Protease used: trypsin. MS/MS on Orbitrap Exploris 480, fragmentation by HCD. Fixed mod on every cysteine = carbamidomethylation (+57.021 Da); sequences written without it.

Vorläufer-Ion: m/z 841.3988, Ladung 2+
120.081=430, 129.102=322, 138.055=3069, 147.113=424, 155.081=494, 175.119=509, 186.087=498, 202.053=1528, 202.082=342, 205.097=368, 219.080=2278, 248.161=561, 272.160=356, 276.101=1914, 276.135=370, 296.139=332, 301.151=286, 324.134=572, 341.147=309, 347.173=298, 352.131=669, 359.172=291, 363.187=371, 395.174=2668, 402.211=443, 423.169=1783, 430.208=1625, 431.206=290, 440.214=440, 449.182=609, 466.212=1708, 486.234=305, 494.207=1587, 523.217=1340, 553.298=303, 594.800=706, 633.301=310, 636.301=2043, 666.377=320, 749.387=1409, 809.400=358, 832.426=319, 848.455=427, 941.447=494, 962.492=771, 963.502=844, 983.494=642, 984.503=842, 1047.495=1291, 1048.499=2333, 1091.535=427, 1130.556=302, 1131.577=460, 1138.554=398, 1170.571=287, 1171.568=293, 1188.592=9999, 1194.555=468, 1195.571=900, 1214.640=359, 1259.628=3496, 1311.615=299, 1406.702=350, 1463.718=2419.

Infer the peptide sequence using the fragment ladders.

The precursor is at m/z 841.3988, its charge is 2+, and its neutral mass is 1680.783 Da.

From a start of water plus a proton (19.018), the y ions read from the C-terminal end:
y1 147.113: +128.095 = K
y2 248.161: +101.048 = T
y3 363.187: +115.026 = D
y4 523.217: +160.030 = C(+57.02)
y5 636.301: +113.084 = L/I
y6 749.387: +113.086 = L/I
y7 848.455: +99.068 = V
y8 962.492: +114.037 = N
y9 1091.535: +129.043 = E
y10 1188.592: +97.057 = P
y11 1259.628: +71.036 = A
y12 1406.702: +147.074 = F
y13 1463.718: +57.016 = G
Between the last y ion and the whole peptide (MH+): 218.07 = perhaps A + M(+15.99), or M + S (order unknown)

The b series goes from the N-terminus, and its starting value is a proton (1.007):
b2 219.080: +218.073 = perhaps A + M(+15.99), or M + S (order unknown)
b3 276.101: +57.021 = G
b4 423.169: +147.068 = F
b5 494.207: +71.038 = A

Combined: [218.073]GFAPENVLLCDTK. These steps give only the mass of each gap. Each L may be isoleucine.

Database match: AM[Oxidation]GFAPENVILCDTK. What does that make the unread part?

218.073 = AM[Oxidation] (calculated 218.073)
The whole peptide comes to 1680.785 Da, against 1680.783 measured.

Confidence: 0.99
Annotated peaks: 1188.592 = y10, 1259.628 = y11, 395.174 = a4, 1463.718 = y13, 219.080 = b2, 636.301 = y5, 276.101 = b3, 423.169 = b4, 466.212 = a5, 430.208 = b5-64, 494.207 = b5, 749.387 = y6, 523.217 = y4, 963.502 = y8 iso1, 962.492 = y8, 594.800 = y10^2, 352.131 = int. M[Oxidation]GF, 248.161 = y2, 155.081 = b2-64, 440.214 = int. PENV, 120.081 = immonium F, 848.455 = y7, 1091.535 = y9, 147.113 = y1, 363.187 = y3, 276.135 = int. GFA, 205.097 = int. GF, 809.400 = parent-64^2, 1406.702 = y12, 129.102 = y1-18, 666.377 = int. PENVIL, 341.147 = int. PEN, 553.298 = int. PENVI, 1171.568 = y10-17, 359.172 = b4-64, 1170.571 = y10-18